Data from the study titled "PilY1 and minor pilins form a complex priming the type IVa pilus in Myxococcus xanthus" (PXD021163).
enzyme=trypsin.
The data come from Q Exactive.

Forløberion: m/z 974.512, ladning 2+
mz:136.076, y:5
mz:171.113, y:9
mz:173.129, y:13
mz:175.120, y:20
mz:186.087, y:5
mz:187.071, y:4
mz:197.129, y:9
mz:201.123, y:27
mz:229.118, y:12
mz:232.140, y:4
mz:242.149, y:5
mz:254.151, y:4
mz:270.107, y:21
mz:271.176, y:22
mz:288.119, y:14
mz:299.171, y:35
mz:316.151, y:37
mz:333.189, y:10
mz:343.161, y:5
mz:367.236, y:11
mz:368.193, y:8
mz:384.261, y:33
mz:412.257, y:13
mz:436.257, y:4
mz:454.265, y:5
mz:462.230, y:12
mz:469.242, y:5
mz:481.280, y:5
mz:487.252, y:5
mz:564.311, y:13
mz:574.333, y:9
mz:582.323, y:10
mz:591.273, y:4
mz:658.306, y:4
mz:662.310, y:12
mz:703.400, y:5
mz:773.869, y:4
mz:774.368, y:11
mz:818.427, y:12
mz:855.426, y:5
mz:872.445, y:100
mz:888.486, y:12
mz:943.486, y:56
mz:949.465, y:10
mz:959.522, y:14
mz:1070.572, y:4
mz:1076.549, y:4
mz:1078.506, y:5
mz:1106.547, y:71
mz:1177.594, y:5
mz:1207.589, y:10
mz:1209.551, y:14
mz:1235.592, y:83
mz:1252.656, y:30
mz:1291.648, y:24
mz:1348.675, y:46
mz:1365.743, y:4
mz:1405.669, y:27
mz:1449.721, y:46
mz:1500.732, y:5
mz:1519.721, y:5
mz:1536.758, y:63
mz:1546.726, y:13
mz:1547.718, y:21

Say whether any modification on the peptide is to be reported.
No.

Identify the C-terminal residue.
It is arginine (R).

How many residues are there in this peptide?
A total of 19 residues.

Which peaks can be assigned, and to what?
175.12 (y1 +R), 232.14 (y2 +G), 333.19 (y3 +T), 462.23 (y4 +E), 591.27 (y5 +E), 662.31 (y6 +A), 872.45 (y8 +PI), 943.49 (y9 +A), 1106.55 (y10 +Y), 1235.59 (y11 +E), 1348.68 (y12 +L), 1449.72 (y13 +T), 1536.76 (y14 +S), 171.11 (b2 +LG), 242.15 (b3 +A), 299.17 (b4 +G), 412.26 (b5 +L), 855.43 (y8-NH3), 1519.72 (y14-NH3), 481.28 (b6-H2O), 582.32 (b7-H2O), 271.18 (a4), 384.26 (a5), 173.13 (int. LS-CO), 186.09 (int. GAG), 201.12 (int. LS), 270.11 (int. ETG-H2O), 288.12 (int. ETG), 136.08 (immonium Y)

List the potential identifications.
LGAGLSTLEYAPIAEETGR - 90%
Likely co-fragmented peptide: DLTDNVNSMASNLTAQVR (2+, m/z 974.97): 229.12 (b2), 574.33 (y5), 658.31 (b6), 888.49 (y8), 959.52 (y9), 1177.59 (y11), 1291.65 (y12)